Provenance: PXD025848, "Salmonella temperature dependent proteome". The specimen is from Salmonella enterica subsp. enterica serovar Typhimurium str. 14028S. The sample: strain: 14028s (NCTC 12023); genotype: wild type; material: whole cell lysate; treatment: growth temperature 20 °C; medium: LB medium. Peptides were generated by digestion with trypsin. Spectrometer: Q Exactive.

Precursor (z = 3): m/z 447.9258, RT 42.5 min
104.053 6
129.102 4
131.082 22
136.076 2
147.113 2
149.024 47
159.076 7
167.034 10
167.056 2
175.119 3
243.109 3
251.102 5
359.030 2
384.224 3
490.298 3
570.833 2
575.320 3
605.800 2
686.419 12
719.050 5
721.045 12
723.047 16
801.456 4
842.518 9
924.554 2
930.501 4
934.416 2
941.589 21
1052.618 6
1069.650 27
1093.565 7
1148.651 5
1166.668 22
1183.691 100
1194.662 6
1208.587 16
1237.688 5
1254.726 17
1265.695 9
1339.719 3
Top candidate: SANQVRPVTLTR
Posterior probability: 99%
Competing matches: none in contention
PTMs: none | Calculated monoisotopic mass: 1340.7524 Da | Precursor mass error: +2.3 ppm | Matched intensity: 59% | Bonds covered: 8 of 11 | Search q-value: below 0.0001 | Neutral mass: 1340.756 Da | Order not shown by the fragments: P7-V8, T9-T11
Fragment ions: 175.119: y1, 490.298: y4, 686.419: y6, 842.518: y7, 941.589: y8, 1069.650: y9, 1183.691: y10, 1254.726: y11, 159.076: b2, 924.554: y8-NH3, 1052.618: y9-NH3, 1166.668: y10-NH3, 575.320: b11-H2O^2+, 131.082: a2, 243.109: NQ internal
Probably mixed in: MDYEIRQEQK (3+, m/z 447.22): 147.113: y1, 801.456: y6, 930.501: y7, 1093.565: y8, 1208.587: y9